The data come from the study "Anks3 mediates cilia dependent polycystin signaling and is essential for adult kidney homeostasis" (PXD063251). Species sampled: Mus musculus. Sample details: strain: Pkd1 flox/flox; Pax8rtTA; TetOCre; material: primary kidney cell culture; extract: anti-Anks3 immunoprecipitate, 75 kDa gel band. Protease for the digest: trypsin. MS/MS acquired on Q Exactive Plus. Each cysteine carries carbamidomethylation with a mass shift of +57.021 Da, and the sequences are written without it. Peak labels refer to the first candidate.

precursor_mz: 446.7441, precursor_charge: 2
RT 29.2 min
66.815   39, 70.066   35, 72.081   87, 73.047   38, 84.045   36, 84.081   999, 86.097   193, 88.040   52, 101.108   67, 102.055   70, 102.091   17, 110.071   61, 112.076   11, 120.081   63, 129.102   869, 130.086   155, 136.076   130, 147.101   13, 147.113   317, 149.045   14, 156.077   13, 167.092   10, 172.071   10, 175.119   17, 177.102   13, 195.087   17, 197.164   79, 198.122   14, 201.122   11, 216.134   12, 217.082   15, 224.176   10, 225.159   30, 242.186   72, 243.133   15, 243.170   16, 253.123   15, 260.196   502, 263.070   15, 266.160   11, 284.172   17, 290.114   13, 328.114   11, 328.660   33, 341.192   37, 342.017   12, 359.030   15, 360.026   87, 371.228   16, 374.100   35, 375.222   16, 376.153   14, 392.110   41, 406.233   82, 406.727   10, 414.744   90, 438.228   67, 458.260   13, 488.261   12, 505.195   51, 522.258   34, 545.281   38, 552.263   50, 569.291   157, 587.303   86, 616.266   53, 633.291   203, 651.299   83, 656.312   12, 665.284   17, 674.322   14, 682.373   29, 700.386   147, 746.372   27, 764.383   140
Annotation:
* 84.05 = imm. E-H2O
* 84.08 = imm. K-NH3
* 86.10 = imm. L/I
* 88.04 = imm. D
* 101.11 = a1
* 102.06 = imm. E
* 129.10 = y1-H2O
* 130.09 = y1-NH3
* 147.11 = y1
* 224.18 = b2-H2O
* 225.16 = b2-NH3
* 242.19 = b2
* 243.17 = y2-NH3
* 260.20 = y2
* 371.23 = b3
* 374.10 = internal EM[+15.9949]D-H2O
* 375.22 = y3
* 376.15 = internal M[+15.9949]DL
* 392.11 = internal EM[+15.9949]D
* 414.74 = parent-CH4SO++
* 438.23 = parent-NH3++
* 458.26 = y4-CH4SO
* 505.20 = internal LEM[+15.9949]D
* 522.26 = y4
* 569.29 = b5-CH4SO
* 587.30 = y5-CH4SO
* 616.27 = b5-NH3
* 633.29 = b5
* 651.30 = y5
* 682.37 = b6-CH4SO
* 700.39 = y6-CH4SO
* 746.37 = b6
* 764.38 = y6
Suggested sequence: KLEM[+15.9949]DLK (secure, 99%)
Mods: oxidation on M4; Precursor error: +0.1 ppm; Matched intensity: 79%; From protein: Myosin-9 (Myh9, Q8VDD5); Observed mass: 891.474 Da; Order not shown by the fragments: none
Another precursor seems to contribute: SKGNYDEGFGHK (3+, m/z 446.87): b2 216.13, y2 284.17, y3 341.19, y4 488.26, y5 545.28, b6 665.28, y6 674.32